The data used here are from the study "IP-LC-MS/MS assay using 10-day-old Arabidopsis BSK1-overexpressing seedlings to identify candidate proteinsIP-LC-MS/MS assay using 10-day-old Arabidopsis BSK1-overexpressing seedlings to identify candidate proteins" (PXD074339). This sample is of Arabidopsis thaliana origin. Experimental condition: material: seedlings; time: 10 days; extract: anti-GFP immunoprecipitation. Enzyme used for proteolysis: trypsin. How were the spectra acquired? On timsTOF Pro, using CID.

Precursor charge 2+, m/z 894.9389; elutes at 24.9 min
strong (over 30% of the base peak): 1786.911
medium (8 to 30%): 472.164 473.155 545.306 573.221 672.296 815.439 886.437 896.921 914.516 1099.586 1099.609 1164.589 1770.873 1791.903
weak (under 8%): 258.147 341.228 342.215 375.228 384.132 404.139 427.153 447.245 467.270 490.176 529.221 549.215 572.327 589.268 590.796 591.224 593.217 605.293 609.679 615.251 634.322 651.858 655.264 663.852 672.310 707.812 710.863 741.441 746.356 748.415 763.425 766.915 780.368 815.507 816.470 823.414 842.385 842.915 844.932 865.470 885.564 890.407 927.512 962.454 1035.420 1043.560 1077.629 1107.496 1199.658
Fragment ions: 545.306: y5; 815.439: y8 +GNV; 914.516: y9 +V; 1099.586: y11 +GQ; 490.176: b4; 591.224: b5 +T; 258.147: y2-NH3; 472.164: b4-H2O; 473.155: b4-NH3; 573.221: b5-H2O; 886.437: precursor-NH3^2+
Rank 1: [Carbamidomethyl]-NC[Carbamidomethyl]SATVGQVGNVGVNQK
Match probability: 40%